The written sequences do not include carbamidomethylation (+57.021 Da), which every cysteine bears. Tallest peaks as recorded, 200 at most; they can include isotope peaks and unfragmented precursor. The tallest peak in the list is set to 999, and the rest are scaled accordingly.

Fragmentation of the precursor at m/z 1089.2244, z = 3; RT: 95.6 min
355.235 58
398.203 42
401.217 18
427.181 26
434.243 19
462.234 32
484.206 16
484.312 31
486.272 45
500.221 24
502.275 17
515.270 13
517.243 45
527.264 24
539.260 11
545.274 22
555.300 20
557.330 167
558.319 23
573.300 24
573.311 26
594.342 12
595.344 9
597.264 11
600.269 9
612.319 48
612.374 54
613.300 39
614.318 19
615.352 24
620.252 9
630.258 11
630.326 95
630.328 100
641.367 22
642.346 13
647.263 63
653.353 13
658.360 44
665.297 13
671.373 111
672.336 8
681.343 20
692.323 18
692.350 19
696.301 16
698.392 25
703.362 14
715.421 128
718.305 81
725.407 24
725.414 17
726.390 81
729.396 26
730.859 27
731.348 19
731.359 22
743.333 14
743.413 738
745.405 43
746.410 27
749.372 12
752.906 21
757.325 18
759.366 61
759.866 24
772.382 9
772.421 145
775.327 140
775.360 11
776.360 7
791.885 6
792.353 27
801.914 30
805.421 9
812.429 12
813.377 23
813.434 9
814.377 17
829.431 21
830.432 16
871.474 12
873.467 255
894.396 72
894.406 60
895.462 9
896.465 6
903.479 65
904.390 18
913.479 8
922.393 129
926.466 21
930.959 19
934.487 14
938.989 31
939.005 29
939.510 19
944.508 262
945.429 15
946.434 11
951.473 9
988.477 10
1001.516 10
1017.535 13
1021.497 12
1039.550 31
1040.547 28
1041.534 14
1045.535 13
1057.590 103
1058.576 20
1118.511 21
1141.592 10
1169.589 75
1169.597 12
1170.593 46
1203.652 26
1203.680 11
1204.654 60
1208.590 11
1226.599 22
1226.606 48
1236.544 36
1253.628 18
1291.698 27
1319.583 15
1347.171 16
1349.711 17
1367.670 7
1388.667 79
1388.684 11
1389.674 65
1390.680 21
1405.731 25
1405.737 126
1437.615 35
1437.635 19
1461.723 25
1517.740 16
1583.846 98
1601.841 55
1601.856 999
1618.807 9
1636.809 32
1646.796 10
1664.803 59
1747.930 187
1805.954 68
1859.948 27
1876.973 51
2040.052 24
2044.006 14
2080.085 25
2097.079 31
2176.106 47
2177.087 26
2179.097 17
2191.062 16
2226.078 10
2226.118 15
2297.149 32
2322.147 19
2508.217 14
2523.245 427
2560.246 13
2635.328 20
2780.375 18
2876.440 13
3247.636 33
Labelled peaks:
355.235,b3
398.203,int PVGGS
401.217,int GFPV
427.181,int PEAE
484.206,int PEAEG
486.272,b4
545.274,int PVGGSF
555.300,b5-H2O
557.330,y5
573.311,b5
612.319,b6-H2O
613.300,b6-NH3
630.328,b6
671.373,y6
703.362,y14^2+
715.421,a7
725.407,b7-H2O
726.390,b7-NH3
743.413,b7
752.906,y15^2+
772.421,y7
873.467,y8
903.479,y18^2+
938.989,y19^2+
944.508,y9
1057.590,y10
1141.592,a11
1169.589,b11
1170.593,b11 isotope
1204.654,y11
1208.590,b12-H2O
1226.606,b12
1253.628,y25-NH3^2+
1291.698,y12
1347.171,y27^2+
1405.731,y14
1517.740,b15
1583.846,y16-H2O
1601.856,y16
1636.809,a16
1646.796,b16-H2O
1664.803,b16
1805.954,y18
1859.948,y19-NH3
1876.973,y19
2040.052,y20
2044.006,b21-H2O
2097.079,y21
2191.062,b22-H2O
2226.118,y22
2297.149,y23
2322.147,b23
2523.245,y25
2780.375,y28
Top candidate: LLQMSGIPEAEGYAGFPVGGSFLATTNPDVVK
Assignment confidence: confident
Formula: C148H229N35O46S; Calculated mass: 3264.6377 Da; Error: +4.2 ppm; Share of listed intensity explained: 61%; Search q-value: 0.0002; Measured neutral mass: 3264.651 Da

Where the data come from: Enzyme: trypsin. Recorded on timsTOF HT.